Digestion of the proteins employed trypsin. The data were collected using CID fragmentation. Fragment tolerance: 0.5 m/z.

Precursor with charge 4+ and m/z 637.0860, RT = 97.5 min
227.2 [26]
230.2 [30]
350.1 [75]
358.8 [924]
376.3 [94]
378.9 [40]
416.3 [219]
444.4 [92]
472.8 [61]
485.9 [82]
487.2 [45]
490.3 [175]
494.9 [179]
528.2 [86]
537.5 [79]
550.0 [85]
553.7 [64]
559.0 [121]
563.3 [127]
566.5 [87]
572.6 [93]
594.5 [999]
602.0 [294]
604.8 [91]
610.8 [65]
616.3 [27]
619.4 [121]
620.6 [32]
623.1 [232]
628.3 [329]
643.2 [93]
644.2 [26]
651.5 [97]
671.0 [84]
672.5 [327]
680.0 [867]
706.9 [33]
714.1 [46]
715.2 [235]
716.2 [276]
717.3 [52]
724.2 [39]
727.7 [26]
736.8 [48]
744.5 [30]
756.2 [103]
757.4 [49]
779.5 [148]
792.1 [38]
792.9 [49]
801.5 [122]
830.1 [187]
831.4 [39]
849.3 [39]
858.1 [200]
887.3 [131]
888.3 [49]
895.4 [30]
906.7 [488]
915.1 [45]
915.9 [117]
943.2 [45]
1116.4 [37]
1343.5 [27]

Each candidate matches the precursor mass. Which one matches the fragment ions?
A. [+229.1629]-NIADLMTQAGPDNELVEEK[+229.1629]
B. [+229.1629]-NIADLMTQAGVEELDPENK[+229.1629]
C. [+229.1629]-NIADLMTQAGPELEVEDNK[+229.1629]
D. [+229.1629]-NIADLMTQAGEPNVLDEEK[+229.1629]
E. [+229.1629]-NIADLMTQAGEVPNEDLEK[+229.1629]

Candidate B. Count of matched b and y ions: 12 for A, 22 for B, 13 for C, 12 for D and 13 for E.

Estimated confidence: 99%
Matched peaks: 594.5 -> b9^2+; 358.8 -> y4^2+; 680.0 -> y10^2+; 906.7 -> b15-H2O^2+; 672.5 -> b11^2+; 602.0 -> y8^2+; 716.2 -> y4; 715.2 -> y11^2+; 623.1 -> b10^2+; 416.3 -> y5^2+; 858.1 -> b14^2+; 830.1 -> y13^2+; 494.9 -> b7^2+; 490.3 -> y2; 779.5 -> y12^2+; 887.3 -> b6; 801.5 -> b13^2+; 619.4 -> y3; 915.9 -> b15^2+; 756.2 -> b5; 651.5 -> y9^2+; 376.3 -> y1; 643.2 -> b4; 444.4 -> b6^2+; 528.2 -> b3; 537.5 -> y7^2+; 472.8 -> y6^2+; 717.3 -> y4 iso1; 757.4 -> b5 iso1; 888.3 -> b6 iso1; 736.8 -> b12^2+; 831.4 -> y5; 1116.4 -> b8; 895.4 -> y14^2+; 1343.5 -> b11; 644.2 -> b4 iso1